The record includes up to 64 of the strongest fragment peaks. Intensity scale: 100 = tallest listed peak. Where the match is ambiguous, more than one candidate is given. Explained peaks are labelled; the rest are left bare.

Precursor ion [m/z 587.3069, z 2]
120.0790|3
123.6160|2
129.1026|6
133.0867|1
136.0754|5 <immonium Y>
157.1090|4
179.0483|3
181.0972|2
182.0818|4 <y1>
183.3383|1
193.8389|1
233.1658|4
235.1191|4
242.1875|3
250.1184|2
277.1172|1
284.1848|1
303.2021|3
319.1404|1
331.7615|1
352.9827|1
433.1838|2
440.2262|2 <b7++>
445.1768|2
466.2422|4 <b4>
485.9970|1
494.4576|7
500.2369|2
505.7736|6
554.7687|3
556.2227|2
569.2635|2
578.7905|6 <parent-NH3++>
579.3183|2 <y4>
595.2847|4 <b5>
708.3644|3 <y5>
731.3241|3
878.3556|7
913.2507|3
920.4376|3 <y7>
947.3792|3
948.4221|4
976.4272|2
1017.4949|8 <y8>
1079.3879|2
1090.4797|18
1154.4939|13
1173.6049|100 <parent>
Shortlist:
#1 RPPDEQRLY 0.99
Modified residues: none
Elemental formula: C51H80N16O16
Error: +4.6 ppm
Share of listed intensity explained: 53%
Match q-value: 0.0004
Protein: Elongin-B (ELOB, Q15370)
Species: Homo sapiens
Precursor neutral mass: 1172.599 Da
Order taken from the database: P3-D4, Q6-R7

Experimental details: Material from Homo sapiens was analysed. The samples were not digested with a protease. Source instrument: Q Exactive.